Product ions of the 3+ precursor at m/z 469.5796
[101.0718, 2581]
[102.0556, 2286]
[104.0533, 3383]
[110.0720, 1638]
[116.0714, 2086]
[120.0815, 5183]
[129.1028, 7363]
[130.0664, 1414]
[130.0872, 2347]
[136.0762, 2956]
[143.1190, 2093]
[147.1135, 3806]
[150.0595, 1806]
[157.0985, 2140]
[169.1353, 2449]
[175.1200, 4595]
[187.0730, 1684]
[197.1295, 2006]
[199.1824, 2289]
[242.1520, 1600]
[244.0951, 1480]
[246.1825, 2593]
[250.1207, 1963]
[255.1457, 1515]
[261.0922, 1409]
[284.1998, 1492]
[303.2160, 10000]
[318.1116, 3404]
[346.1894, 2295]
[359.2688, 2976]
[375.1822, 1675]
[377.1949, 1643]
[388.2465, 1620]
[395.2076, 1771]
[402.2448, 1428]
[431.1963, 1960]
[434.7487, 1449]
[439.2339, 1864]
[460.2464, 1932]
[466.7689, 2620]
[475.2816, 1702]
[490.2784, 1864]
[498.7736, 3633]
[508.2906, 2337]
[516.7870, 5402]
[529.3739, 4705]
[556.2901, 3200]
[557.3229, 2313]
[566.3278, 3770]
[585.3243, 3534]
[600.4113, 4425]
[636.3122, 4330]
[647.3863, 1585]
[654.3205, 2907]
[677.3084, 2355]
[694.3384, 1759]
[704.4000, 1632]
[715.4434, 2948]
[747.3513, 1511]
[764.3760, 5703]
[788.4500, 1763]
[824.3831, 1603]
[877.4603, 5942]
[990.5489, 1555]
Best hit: VGEMIIQSMDKR - almost certain
Molecular formula: C58H103N17O19S2 | Calculated mass: 1405.7058 Da | Precursor error: +8.0 ppm | Share of listed intensity explained: 33% | Cleavages seen: 7 of 11 | Protein match: Capsular polysaccharide biosynthesis protein CapD (DEACI_0264, A0A8S0W1N8) | Protein positions: 422-433 | Protein's organism: Acididesulfobacillus acetoxydans | Precursor neutral mass: 1405.717 Da | Residues the ladder does not order: V1-G2, E3-M4, S8-D10
Matched peaks:
immonium Q 101.0718
immonium E 102.0556
immonium M 104.0533
a2 129.1028
b2 157.0985
y1 175.1200
y2 303.2160
internal GEM 318.1116
internal GEMI 431.1963
y7 2+ 439.2339
y5 636.3122
y6-NH3 747.3513
y6 764.3760
y7 877.4603
y8 990.5489
Probable second peptide in the scan: EKHIPVVEQTDAGLLVK (4+), giving y1 147.1135, y2 246.1825, y3 359.2688, b3 395.2076, b4 508.2906, y5 529.3739, y6 600.4113, y7 715.4434

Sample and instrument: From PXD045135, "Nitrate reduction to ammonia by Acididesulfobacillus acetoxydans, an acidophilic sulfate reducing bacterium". The sample was sourced from Acididesulfobacillus acetoxydans. Conditions of this sample: strain: DSM 29876; material: cells; medium: anoxic basal medium with glycerol and yeast extract; time: mid-exponential phase; treatment: nitrate as electron acceptor (20 mM nitrate). Digestion enzyme: trypsin. Spectra were recorded on Orbitrap Exploris 480 using HCD fragmentation.